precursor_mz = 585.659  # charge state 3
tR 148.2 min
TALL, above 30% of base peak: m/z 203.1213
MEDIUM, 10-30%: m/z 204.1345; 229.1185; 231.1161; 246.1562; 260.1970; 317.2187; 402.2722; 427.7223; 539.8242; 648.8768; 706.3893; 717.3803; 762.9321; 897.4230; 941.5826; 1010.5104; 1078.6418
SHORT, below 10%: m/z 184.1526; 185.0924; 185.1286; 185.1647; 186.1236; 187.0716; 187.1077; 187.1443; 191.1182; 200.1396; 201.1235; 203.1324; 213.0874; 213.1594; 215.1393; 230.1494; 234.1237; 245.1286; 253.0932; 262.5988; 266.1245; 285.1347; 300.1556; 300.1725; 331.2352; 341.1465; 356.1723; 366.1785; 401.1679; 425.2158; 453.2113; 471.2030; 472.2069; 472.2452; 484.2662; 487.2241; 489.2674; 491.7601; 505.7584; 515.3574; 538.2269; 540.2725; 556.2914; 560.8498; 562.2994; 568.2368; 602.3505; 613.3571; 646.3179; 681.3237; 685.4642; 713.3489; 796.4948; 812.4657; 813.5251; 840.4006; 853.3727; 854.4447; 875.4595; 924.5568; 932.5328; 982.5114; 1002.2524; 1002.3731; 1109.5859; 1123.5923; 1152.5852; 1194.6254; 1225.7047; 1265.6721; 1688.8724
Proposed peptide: MVIDAFHQQGIIAALK, probability 99%
Formula: C80H131N21O21S; Theoretical neutral mass: 1753.9549 Da; Cleavages seen: 13 of 15; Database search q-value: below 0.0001; From protein: Glycosyl hydrolase, family 3 (CT0090, Q8KG78); Species: Chlorobaculum tepidum; Order not fixed by the main ion series: G10-I11, L15-K16
Marked peaks: a2 at 203.1213; y14^2+ at 762.9321; b2 at 231.1161; y13^2+ at 706.3893; y10^2+ at 539.8242; y12^2+ at 648.8768; y2 at 260.1970; y9 at 941.5826; y10 at 1078.6418; y4 at 402.2722; int(ID) at 229.1185; y15^2+ at 812.4657; y8 at 813.5251; y3 at 331.2352; y7 at 685.4642; int(IDA) at 300.1556; int(ID-28) at 201.1235; y11^2+ at 613.3571; int(VI-28) at 185.1647; int(VI) at 213.1594; y5 at 515.3574; y9-17 at 924.5568; y11 at 1225.7047; int(FH) at 285.1347; int(HQ) at 266.1245; int(DAFH) at 471.2030; y8-17 at 796.4948; int(AFH) at 356.1723; int(IA) at 185.1286; int(DA) at 187.0716

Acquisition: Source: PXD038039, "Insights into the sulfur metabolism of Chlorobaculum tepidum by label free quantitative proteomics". Derived from Chlorobaculum tepidum TLS. Recorded for this sample: material: whole cell lysate; time: 20 hours post incubation. The peptides result from digestion with trypsin. Fragment ions were generated by HCD.